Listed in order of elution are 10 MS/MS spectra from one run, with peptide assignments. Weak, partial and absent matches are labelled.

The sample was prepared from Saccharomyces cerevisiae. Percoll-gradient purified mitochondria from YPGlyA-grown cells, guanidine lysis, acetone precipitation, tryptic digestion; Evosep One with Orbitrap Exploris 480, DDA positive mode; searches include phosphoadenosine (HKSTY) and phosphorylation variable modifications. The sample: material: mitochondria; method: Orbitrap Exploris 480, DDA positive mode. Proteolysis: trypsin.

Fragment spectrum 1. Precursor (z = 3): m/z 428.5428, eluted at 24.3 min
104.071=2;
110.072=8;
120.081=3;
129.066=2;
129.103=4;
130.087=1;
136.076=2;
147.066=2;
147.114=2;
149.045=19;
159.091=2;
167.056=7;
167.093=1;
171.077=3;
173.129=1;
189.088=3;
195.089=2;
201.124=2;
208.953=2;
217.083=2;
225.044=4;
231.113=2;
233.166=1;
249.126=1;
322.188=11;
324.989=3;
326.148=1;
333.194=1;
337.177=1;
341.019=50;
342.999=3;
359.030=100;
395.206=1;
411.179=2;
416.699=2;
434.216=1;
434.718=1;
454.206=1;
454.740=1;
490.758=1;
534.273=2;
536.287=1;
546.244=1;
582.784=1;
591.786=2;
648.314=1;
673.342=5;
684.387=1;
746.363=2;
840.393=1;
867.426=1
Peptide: TDSLGHHVDFR
ID confidence: probable
Ions assigned: y2 at 322.188 | y4 at 536.287 | y5 at 673.342 | y5(2+) at 337.177 | y7 at 867.426 | y7(2+) at 434.216 | y8(2+) at 490.758 | y9(2+) at 534.273 | y10(2+) at 591.786 | b2 at 217.083 | y10-18(2+) at 582.784 | b10-18(2+) at 546.244 | a2 at 189.088 | Imm-H at 110.072 | Imm-F at 120.081 | y7(2+) M+1 at 434.718

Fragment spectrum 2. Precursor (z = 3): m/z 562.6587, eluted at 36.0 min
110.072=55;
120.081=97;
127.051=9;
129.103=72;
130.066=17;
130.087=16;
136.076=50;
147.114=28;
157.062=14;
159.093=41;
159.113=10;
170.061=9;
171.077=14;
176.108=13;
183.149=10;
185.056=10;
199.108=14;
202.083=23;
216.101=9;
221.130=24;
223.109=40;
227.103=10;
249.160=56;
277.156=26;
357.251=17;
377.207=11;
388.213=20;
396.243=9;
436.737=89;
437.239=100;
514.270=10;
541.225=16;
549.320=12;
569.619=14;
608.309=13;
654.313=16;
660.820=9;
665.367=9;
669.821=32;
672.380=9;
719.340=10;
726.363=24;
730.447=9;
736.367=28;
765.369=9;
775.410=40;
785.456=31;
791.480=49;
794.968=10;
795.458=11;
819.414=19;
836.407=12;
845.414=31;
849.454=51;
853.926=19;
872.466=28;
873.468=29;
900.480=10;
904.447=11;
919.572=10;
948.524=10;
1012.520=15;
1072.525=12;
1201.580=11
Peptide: PEGQEIIKPLSHPIK
ID confidence: confident
Ions assigned: y1 at 147.114 | y3 at 357.251 | y7 at 791.480 | y7(2+) at 396.243 | y8 at 919.572 | y13(2+) at 730.447 | y14(2+) at 794.968 | b2 at 227.103 | b5 at 541.225 | b6 at 654.313 | b12(2+) at 665.367 | y1-18 at 129.103 | y1-17 at 130.087 | a2 at 199.108 | Imm-H at 110.072

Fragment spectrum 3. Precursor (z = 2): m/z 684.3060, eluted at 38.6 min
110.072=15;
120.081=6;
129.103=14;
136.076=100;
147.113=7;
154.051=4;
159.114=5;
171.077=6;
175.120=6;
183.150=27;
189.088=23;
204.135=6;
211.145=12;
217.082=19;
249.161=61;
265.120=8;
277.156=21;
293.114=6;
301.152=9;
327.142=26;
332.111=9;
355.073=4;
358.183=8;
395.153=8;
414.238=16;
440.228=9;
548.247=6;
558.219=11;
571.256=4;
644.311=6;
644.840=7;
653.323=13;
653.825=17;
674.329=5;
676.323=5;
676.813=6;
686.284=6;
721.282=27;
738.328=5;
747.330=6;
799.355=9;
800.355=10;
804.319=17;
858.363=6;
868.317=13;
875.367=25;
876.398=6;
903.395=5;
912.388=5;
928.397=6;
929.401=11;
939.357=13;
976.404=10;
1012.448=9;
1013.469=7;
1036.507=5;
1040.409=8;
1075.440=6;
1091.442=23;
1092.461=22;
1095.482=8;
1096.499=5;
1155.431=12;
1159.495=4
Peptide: YLYENNMLHGN
ID confidence: likely
Ions assigned: y3 at 327.142 | y4 at 440.228 | y7 at 799.355 | b2 at 277.156 | b7 at 928.397 | a2 at 249.161 | Imm-H at 110.072 | Imm-Y at 136.076

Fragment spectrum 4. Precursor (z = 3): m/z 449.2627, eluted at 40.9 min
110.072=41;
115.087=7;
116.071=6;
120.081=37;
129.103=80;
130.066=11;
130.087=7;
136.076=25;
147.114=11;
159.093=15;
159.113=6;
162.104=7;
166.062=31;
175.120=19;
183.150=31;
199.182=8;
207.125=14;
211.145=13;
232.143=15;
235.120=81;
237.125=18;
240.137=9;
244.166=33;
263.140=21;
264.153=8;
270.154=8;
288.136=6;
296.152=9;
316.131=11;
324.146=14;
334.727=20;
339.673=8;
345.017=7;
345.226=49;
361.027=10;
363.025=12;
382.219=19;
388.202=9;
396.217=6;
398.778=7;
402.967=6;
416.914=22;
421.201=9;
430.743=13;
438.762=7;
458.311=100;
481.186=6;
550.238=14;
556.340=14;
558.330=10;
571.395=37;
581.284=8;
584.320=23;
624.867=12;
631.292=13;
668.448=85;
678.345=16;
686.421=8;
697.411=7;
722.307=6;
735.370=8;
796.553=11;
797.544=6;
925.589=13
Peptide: PHWEKPIIIGR
ID confidence: confident
Ions assigned: y1 at 175.120 | y2 at 232.143 | y3 at 345.226 | y4 at 458.311 | y5 at 571.395 | y6 at 668.448 | y6(2+) at 334.727 | y7 at 796.553 | y7(2+) at 398.778 | y8 at 925.589 | y9(2+) at 556.340 | y10(2+) at 624.867 | y10(3+) at 416.914 | b2 at 235.120 | b3 at 421.201 | b4 at 550.238 | b5 at 678.345 | b5(2+) at 339.673 | b6(2+) at 388.202 | a2 at 207.125 | internal PI-28 at 183.150 | internal PI at 211.145 | internal WE-28 at 288.136 | internal HW-28 at 296.152 | internal WE at 316.131 | internal HW at 324.146 | internal HWEK at 581.284 | Imm-H at 110.072 | Imm-W at 159.093

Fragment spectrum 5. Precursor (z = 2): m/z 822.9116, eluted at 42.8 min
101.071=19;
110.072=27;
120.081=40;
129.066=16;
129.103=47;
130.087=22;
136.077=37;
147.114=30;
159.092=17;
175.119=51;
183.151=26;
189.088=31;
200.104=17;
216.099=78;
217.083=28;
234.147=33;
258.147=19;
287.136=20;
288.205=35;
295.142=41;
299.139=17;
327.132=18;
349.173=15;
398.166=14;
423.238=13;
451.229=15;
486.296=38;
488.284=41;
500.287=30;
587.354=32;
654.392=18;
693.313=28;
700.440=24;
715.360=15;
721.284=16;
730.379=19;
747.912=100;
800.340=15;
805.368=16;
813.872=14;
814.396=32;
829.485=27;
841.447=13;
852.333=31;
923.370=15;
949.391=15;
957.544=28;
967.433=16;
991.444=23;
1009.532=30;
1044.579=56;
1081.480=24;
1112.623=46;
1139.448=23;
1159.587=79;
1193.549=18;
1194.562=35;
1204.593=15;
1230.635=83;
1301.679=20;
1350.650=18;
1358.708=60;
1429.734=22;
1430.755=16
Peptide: TNAGAADSQELVAEIR
ID confidence: confident
Ions assigned: y1 at 175.119 | y2 at 288.205 | y4 at 488.284 | y5 at 587.354 | y6 at 700.440 | y7 at 829.485 | y8 at 957.544 | y9 at 1044.579 | y10 at 1159.587 | y11 at 1230.635 | y12 at 1301.679 | y13 at 1358.708 | y14 at 1429.734 | b2 at 216.099 | b3 at 287.136 | b4-17 at 327.132 | b5-17 at 398.166 | prec-17(2+) at 814.396 | internal AGA at 200.104 | Imm-Q at 101.071

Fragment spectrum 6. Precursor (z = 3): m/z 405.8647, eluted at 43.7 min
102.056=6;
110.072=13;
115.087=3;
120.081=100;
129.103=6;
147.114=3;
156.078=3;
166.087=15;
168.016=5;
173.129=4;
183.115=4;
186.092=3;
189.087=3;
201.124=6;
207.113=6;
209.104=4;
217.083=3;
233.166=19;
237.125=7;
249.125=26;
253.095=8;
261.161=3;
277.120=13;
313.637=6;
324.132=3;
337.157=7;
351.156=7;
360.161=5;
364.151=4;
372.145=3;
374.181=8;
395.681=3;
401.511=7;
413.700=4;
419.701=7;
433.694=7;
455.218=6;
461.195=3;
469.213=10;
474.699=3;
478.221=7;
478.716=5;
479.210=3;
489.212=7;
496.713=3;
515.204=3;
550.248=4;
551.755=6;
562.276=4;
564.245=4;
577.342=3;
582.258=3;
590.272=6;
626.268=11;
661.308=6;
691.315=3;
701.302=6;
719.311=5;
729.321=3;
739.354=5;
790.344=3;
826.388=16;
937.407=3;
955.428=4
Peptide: LFESLHDHAF
ID confidence: confident
Ions assigned: y1 at 166.087 | y2 at 237.125 | y3 at 374.181 | y4 at 489.212 | y5 at 626.268 | y5(2+) at 313.637 | y6 at 739.354 | y7 at 826.388 | y7(2+) at 413.700 | y8 at 955.428 | y8(2+) at 478.221 | y9(2+) at 551.755 | b2 at 261.161 | y8-18 at 937.407 | y8-18(2+) at 469.213 | a2 at 233.166 | internal SL-28 at 173.129 | internal SL-18 at 183.115 | internal ES-28 at 189.087 | internal SL at 201.124 | internal HA at 209.104 | internal ES at 217.083 | internal FE-28 at 249.125 | internal HD at 253.095 | internal FE at 277.120 | internal DHA at 324.132 | internal FES at 364.151 | internal HDHA at 461.195 | Imm-E at 102.056 | Imm-H at 110.072 | Imm-F at 120.081

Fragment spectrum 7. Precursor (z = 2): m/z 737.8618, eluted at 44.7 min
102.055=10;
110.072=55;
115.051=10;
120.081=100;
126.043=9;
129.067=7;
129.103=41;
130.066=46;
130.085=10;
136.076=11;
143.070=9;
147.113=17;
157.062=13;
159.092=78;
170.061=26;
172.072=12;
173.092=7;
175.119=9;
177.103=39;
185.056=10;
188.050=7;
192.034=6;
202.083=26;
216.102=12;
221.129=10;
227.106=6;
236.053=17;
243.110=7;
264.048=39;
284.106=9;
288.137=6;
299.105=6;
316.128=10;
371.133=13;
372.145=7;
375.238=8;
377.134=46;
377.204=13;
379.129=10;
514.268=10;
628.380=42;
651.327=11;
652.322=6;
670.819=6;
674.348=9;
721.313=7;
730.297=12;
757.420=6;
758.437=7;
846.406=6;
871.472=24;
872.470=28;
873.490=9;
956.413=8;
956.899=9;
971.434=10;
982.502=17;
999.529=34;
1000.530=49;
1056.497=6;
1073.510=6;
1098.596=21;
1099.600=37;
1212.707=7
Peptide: NC[Methylthio]LVQNEPGVLSR
ID confidence: confident
Ions assigned: y1 at 175.119 | y3 at 375.238 | y6 at 628.380 | y7 at 757.420 | y8 at 871.472 | y9 at 999.529 | y10 at 1098.596 | b2 at 264.048 | b3 at 377.134 | y9-17 at 982.502 | a2 at 236.053 | Imm-E at 102.055

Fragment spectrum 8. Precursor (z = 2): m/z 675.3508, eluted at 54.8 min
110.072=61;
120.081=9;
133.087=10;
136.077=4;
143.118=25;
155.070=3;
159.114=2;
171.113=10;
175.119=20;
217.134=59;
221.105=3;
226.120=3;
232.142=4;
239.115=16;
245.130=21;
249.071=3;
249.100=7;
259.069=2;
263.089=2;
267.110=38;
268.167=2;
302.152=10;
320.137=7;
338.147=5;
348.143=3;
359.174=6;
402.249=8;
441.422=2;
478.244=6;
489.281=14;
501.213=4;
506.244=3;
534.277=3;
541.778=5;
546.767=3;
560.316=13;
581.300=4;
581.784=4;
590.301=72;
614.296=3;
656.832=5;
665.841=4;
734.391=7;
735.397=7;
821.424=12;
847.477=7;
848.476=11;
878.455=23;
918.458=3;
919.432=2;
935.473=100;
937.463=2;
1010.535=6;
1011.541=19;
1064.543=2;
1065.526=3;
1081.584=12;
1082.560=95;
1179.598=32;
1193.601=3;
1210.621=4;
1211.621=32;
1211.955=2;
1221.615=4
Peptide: AVPFGGFNASGLGR
ID confidence: confident
Ions assigned: y1 at 175.119 | y2 at 232.142 | y4 at 402.249 | y5 at 489.281 | y6 at 560.316 | y8 at 821.424 | y9 at 878.455 | y10 at 935.473 | y11(2+) at 541.778 | y12 at 1179.598 | y12(2+) at 590.301 | b2 at 171.113 | b3 at 268.167 | y10-17 at 918.458 | y11-18 at 1064.543 | y11-17 at 1065.526 | y12-18(2+) at 581.300 | y12-17(2+) at 581.784 | a2 at 143.118 | internal PF-28 at 217.134 | internal PF at 245.130 | internal PFG at 302.152 | internal PFGG at 359.174 | internal PFGGF at 506.244 | Imm-F at 120.081

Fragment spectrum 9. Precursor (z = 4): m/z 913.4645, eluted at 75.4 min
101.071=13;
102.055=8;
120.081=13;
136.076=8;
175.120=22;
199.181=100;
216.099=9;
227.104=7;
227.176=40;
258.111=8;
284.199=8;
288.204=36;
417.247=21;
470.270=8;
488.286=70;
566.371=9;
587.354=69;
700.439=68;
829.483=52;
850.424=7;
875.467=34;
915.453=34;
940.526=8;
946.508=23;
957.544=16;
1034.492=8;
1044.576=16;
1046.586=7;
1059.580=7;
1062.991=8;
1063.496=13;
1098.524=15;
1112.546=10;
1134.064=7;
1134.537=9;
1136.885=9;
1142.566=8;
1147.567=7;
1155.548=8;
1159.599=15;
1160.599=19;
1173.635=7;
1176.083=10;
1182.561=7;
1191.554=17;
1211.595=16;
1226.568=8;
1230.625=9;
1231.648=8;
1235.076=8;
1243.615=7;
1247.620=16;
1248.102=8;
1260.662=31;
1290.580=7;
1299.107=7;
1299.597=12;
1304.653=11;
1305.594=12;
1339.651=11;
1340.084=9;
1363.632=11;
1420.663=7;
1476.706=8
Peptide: LLGTEYFEDLLLHHHTSTNAGAADSQELVAEIR
ID confidence: probable
Ions assigned: y1 at 175.120 | y2 at 288.204 | y3 at 417.247 | y4 at 488.286 | y5 at 587.354 | y6 at 700.439 | y7 at 829.483 | y8 at 957.544 | y9 at 1044.576 | y10 at 1159.599 | b2 at 227.176 | b3 at 284.199 | y4-18 at 470.270 | y10-17 at 1142.566 | a2 at 199.181 | internal TN at 216.099 | internal QE at 258.111 | Imm-Q at 101.071 | Imm-E at 102.055 | Imm-F at 120.081 | Imm-Y at 136.076 | y10 M+1 at 1160.599

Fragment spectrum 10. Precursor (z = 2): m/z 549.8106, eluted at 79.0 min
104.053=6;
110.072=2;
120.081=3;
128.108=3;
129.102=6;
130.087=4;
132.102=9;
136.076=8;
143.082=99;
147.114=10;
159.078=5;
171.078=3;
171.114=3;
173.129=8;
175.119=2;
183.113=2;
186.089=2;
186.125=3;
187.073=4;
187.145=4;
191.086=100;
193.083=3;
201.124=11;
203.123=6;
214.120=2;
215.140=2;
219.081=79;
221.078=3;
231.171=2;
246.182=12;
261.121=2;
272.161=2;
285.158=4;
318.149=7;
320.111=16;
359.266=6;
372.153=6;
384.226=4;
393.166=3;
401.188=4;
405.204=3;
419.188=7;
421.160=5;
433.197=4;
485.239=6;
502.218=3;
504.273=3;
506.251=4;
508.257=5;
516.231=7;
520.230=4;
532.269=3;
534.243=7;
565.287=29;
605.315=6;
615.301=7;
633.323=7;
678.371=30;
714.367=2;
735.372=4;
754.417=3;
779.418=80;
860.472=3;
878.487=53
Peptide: DAGQIVGLNVL
ID confidence: likely
Ions assigned: y1 at 132.102 | y2 at 231.171 | b2 at 187.073 | b4 at 372.153 | b5 at 485.239 | b8 at 754.417 | a2 at 159.078